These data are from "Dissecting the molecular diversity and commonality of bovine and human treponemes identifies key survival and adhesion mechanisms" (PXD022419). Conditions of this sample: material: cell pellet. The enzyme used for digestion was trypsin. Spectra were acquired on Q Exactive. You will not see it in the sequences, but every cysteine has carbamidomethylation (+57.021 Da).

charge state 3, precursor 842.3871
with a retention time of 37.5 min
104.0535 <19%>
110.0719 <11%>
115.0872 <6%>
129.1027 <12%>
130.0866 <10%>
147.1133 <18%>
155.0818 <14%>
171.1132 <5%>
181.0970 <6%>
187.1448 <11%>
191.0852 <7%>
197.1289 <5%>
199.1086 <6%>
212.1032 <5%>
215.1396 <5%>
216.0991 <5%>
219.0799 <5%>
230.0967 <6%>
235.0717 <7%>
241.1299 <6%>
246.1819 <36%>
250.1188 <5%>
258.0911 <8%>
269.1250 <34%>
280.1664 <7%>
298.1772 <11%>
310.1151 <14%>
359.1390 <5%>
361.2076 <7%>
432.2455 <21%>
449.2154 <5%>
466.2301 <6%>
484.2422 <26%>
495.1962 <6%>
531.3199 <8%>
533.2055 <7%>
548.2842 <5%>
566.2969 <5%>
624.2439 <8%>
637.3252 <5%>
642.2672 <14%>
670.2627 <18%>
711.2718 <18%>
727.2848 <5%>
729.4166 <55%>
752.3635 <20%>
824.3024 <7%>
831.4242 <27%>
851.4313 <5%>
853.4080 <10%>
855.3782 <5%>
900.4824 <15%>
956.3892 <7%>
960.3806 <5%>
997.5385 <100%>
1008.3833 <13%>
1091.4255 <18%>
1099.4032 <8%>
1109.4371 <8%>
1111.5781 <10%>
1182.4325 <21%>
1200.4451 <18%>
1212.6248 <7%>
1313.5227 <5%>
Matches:
#1 MSENAHGDPCTLTNPGNPTVADVK, probability 0.99
Precursor error: +2.9 ppm; Matched intensity: 76%; Precursor neutral mass: 2524.139 Da
Ions assigned:
104.0535 <19%> = imm(M)
110.0719 <11%> = imm(H)
115.0872 <6%> = none
129.1027 <12%> = y(1)-H2O
130.0866 <10%> = y(1)-NH3
147.1133 <18%> = y(1)
155.0818 <14%> = internal-PG
171.1132 <5%> = internal-VA
181.0970 <6%> = internal-PT-H2O
187.1448 <11%> = internal-TL-CO
191.0852 <7%> = a(2)
197.1289 <5%> = internal-TL-H2O
199.1086 <6%> = internal-PT
212.1032 <5%> = internal-NP
215.1396 <5%> = internal-TL
216.0991 <5%> = internal-TN
219.0799 <5%> = b(2)
230.0967 <6%> = internal-PC-CO
235.0717 <7%> = none
241.1299 <6%> = none
246.1819 <36%> = y(2)
250.1188 <5%> = none
258.0911 <8%> = internal-PC
269.1250 <34%> = internal-NPG
280.1664 <7%> = internal-PTV-H2O
298.1772 <11%> = internal-PTV
310.1151 <14%> = internal-HGD
359.1390 <5%> = internal-PCT
361.2076 <7%> = y(3)
432.2455 <21%> = y(4)
449.2154 <5%> = none
466.2301 <6%> = none
484.2422 <26%> = internal-PTVAD
495.1962 <6%> = none
531.3199 <8%> = y(5)
533.2055 <7%> = b(5)
548.2842 <5%> = none
566.2969 <5%> = internal-PGNPTV
624.2439 <8%> = none
637.3252 <5%> = none
642.2672 <14%> = a(6)
670.2627 <18%> = b(6)
711.2718 <18%> = none
727.2848 <5%> = b(7)
729.4166 <55%> = y(7)
752.3635 <20%> = none
824.3024 <7%> = b(8)-H2O
831.4242 <27%> = none
851.4313 <5%> = none
853.4080 <10%> = none
855.3782 <5%> = none
900.4824 <15%> = y(9)
956.3892 <7%> = none
960.3806 <5%> = none
997.5385 <100%> = y(10)
1008.3833 <13%> = none
1091.4255 <18%> = none
1099.4032 <8%> = b(10)
1109.4371 <8%> = none
1111.5781 <10%> = y(11)
1182.4325 <21%> = b(11)-H2O
1200.4451 <18%> = b(11)
1212.6248 <7%> = y(12)
1313.5227 <5%> = b(12)